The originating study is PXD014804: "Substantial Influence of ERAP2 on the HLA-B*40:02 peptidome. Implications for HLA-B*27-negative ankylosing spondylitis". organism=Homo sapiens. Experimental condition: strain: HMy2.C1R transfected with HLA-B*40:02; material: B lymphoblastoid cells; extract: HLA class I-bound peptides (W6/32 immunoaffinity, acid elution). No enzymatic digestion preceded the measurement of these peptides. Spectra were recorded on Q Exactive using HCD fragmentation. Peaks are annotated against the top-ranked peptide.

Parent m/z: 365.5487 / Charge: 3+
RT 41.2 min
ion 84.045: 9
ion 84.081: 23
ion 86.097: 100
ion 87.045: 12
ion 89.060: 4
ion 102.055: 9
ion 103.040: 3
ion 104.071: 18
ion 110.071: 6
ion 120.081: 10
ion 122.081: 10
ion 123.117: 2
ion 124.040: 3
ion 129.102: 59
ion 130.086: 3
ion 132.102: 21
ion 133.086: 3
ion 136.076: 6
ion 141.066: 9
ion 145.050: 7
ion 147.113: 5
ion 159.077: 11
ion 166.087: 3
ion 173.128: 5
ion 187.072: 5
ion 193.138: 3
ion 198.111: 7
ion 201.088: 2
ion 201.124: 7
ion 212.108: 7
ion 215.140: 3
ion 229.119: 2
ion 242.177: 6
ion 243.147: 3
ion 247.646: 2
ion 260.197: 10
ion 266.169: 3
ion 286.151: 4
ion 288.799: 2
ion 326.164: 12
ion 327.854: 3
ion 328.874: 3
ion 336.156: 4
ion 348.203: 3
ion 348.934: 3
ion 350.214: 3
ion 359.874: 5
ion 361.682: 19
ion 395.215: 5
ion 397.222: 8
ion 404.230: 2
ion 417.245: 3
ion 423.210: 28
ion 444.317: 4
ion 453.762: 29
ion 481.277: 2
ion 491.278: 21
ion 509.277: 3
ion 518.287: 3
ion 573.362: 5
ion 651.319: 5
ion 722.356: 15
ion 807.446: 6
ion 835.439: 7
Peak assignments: y1 +I = 132.10 | y2 +K = 260.20 | y4 +AI = 444.32 | y5 +E = 573.36 | b2 +RE = 286.15 | b3 +H = 423.21 | b3 2+ = 212.11 | b5 +VE = 651.32 | b5 2+ = 326.16 | b6 +A = 722.36 | b6 2+ = 361.68 | b7 +I = 835.44 | a3 = 395.22 | a7 = 807.45 | p-NH3 3+ = 359.87 | internal EA = 201.09 | internal VE-CO = 201.12 | internal VE = 229.12 | imm E-H2O = 84.05 | imm K-NH3 = 84.08 | imm L/I = 86.10 | imm E = 102.06 | imm H = 110.07
Leading candidate: REHVEAIKI (98%)
Modified residues: none; Theoretical neutral mass: 1093.6244 Da; Explained intensity: 51%; Measured neutral mass: 1093.624 Da; Residues the ladder does not order: R1-E2